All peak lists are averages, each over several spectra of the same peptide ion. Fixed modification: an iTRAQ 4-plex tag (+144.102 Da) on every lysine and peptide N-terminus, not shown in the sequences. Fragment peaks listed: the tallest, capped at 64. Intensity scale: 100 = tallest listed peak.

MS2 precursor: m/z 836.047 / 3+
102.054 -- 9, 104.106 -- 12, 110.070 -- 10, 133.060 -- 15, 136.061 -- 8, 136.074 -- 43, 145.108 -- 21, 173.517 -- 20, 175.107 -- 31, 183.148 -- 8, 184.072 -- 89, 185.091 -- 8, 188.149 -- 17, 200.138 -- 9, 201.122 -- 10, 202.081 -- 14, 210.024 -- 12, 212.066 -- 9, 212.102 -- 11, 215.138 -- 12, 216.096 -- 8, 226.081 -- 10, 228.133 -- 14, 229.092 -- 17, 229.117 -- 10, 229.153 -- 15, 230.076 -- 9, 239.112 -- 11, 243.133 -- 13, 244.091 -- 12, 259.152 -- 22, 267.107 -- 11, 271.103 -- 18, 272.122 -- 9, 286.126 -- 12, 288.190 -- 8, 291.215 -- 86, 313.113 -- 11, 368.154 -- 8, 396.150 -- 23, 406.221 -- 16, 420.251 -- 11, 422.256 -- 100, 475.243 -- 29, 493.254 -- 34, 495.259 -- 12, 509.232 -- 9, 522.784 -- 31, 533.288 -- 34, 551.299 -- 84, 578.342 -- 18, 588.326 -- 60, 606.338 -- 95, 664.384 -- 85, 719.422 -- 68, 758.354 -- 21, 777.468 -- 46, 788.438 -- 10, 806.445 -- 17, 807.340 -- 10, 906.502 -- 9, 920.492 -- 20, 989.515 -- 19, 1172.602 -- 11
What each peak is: {"y1": 291.215, "y2": 422.256, "y3": 551.299, "y4": 664.384, "y5": 777.468, "y6": 906.502, "b1": 259.152, "b2": 406.221, "b3": 493.254, "b4": 606.338, "b5": 719.422, "b7": 920.492, "y3-H2O": 533.288, "b3-H2O": 475.243, "b4-H2O": 588.326, "b6-H2O": 788.438, "b8-H3PO4": 989.515, "a4": 578.342, "internal-SN-H2O": 184.072, "internal-SL": 201.122, "internal-SN": 202.081, "internal-EL-CO": 215.138, "internal-NE-CO": 216.096, "internal-NE-H2O": 226.081, "internal-EL": 243.133, "internal-NE": 244.091, "imm. E": 102.054, "whole tag": 145.108}
Best hit: NFSLISNS(ph)MTS(ph)NELLEMK (about even, 55%); alternatively NFSLISNS(ph)MT(ph)SNELLEMK (less likely, 35%)
Source protein: Multidrug resistance protein 1 (PF3D7_0523000, Q7K6A5)

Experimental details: The sample under study is from Plasmodium falciparum. Dissociation method: HCD.